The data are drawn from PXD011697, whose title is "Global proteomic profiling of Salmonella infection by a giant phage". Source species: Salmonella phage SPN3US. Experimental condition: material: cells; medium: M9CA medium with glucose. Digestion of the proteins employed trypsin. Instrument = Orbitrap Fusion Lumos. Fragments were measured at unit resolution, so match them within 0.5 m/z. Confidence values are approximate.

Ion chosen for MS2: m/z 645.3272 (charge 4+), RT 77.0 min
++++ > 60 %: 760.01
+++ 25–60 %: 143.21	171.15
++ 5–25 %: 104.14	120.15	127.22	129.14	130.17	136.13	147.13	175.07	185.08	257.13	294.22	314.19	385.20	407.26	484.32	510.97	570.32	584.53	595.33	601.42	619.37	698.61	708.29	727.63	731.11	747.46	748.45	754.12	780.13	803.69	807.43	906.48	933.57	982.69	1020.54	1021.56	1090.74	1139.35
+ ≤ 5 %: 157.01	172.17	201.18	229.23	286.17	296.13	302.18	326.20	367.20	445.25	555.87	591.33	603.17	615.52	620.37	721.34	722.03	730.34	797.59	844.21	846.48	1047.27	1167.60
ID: VAMPSEYNKVEYFSSVKPDLFK, 0.99
Precursor error: -1.1 ppm
Cleavages seen: 14 of 21
Precursor neutral mass: 2577.280 Da
Assigned peaks: 104.14 imm M, 120.15 imm F, 129.14 y1-H2O, 136.13 imm Y, 143.21 a2, 147.13 y1, 171.15 b2, 294.22 y2, 302.18 b3, 407.26 y3, 619.37 y5, 620.37 y5 M+1, 727.63 y18^3, 747.46 y6, 748.45 y6 M+1, 754.12 y19-H2O^3 or y19-NH3^3, 760.01 y19^3, 780.13 y13^2 or b13^2, 803.69 y20^3, 844.21 y14^2, 846.48 y7, 933.57 y8, 982.69 y16^2, 1020.54 y9 or b9, 1047.27 y17^2, 1090.74 y18^2, 1167.60 y10